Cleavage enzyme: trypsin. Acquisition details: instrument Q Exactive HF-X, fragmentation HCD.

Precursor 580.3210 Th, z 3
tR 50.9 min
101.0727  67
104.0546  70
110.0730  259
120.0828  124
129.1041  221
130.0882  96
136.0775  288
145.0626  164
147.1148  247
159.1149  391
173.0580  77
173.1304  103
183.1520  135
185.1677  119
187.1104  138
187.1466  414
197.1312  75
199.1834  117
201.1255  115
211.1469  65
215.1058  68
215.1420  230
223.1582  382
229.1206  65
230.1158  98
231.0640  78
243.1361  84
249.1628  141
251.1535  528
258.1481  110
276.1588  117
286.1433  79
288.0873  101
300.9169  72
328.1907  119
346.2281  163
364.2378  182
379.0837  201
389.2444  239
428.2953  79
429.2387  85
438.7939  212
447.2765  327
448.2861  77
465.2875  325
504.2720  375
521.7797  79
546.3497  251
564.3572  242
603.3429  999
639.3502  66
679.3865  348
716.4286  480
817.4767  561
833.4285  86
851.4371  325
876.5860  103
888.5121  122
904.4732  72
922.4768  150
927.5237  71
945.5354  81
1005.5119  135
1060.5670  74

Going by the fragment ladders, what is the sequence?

With m/z 580.3210 and charge 3+, the precursor has a neutral mass of 1737.941 Da.

y series, reading in from the C-terminus, initial value water plus a proton (19.018):
y1 147.1148: +128.0970 = K
y2 276.1588: +129.0440 = E
y3 389.2444: +113.0856 = L/I
y4 504.2720: +115.0276 = D
y5 603.3429: +99.0709 = V
y6 716.4286: +113.0857 = L/I
y7 817.4767: +101.0481 = T
y8 888.5121: +71.0354 = A
y9 945.5354: +57.0233 = G
y10 1060.5670: +115.0316 = maybe D
Between the last y ion and the whole peptide (MH+): 678.38 = unidentified residues

b series, read from the N-terminus, beginning at a proton (1.007):
b2 251.1535: +250.1462 = a gap, perhaps H + L/I
b3 364.2378: +113.0843 = L/I
b4 465.2875: +101.0497 = T
b5 564.3572: +99.0697 = V
b6 679.3865: +115.0293 = D
b8 851.4371: +172.0506 = a gap, perhaps D + G
b9 922.4768: +71.0397 = A

Result: (250.1462 Da)LTVD(115.0316 Da)GATLVDLEK, incomplete where a mass is shown. I and L are not distinguished.

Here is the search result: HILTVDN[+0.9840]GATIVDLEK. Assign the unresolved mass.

250.1462 = HI (calculated 250.143)
115.0316 = N[+0.9840] (calculated 115.027)
Total: 1737.915 Da calculated, 1737.941 Da from the precursor.

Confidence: 0.99
Peak labels: imm(H) 110.07; y1-H2O 129.10; y1-NH3 130.09; int(N[+0.9840]G-CO) 145.06; y1 147.11; int(N[+0.9840]G) 173.06; int(TV-CO) 173.13; int(VD-CO) 187.11; int(LT-CO) 187.15; int(LT-H2O) 197.13; int(TV) 201.13; int(VD) 215.11; int(LT) 215.14; a2 223.16; int(DL) 229.12; int(GAT) 230.12; int(DN[+0.9840]) 231.06; int(LE) 243.14; b2 251.15; y2-H2O 258.15; y2 276.16; int(DN[+0.9840]G) 288.09; int(IVD) 328.19; b3-H2O 346.23; b3 364.24; y3 389.24; int(LTVD) 429.24; b4-H2O 447.28; b4 465.29; y4 504.27; y10-H2O(2+) 521.78; b5-H2O 546.35; b5 564.36; y5 603.34; b6 679.39; y6 716.43; y7 817.48; b8-H2O 833.43; b8 851.44; y8 888.51; b9 922.48; y9-H2O 927.52; y9 945.54; b10-H2O 1005.51; y10 1060.57